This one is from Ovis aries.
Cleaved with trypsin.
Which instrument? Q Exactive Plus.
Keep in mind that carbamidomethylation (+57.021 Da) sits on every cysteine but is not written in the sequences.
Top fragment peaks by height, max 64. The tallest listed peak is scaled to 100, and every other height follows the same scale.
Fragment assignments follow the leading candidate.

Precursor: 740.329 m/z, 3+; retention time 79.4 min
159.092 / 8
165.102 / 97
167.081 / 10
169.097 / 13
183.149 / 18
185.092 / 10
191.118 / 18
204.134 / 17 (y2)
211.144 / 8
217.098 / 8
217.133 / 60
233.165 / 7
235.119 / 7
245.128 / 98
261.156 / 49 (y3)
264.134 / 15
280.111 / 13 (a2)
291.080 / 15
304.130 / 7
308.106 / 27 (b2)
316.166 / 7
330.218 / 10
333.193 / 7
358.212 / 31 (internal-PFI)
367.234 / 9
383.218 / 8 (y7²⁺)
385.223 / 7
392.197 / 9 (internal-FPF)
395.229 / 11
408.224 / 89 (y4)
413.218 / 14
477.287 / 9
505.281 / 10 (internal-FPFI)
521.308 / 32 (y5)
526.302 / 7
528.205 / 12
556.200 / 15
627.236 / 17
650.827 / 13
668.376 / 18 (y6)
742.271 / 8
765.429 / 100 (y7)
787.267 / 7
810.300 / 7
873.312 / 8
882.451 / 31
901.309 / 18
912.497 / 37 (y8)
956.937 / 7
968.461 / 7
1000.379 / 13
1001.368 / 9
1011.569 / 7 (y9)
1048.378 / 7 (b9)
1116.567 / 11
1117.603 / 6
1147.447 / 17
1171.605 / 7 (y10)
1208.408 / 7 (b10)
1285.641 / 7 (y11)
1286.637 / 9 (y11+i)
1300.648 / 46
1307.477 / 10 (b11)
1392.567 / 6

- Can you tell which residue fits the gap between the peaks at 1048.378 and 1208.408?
  Gap: 160.030 | Match: cysteine (C) with carbamidomethylation | Residue mass: 160.031

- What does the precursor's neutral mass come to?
  2217.965 Da. Working: subtract the proton mass 1.00728 from the m/z, then multiply by 3.

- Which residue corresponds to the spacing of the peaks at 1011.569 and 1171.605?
  The interval measures 160.036 and matches cysteine (C) with carbamidomethylation, residue mass 160.031.

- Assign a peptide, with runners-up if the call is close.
  FCSESDHANCVFPFIFGGK (0.99)

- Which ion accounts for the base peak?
  The peak at m/z 765.429 is y7: the last 7 residues (PFIFGGK), charge 1+.

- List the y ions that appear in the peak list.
  y2, y3, y4, y5, y6, y7, y8, y9, y10 and y11.

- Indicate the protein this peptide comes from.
  Binder of sperm 1 (rsvp14, B7VBV2), residues 80 to 98 (shared; other genes: 1).

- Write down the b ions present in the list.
  b2, b9, b10 and b11.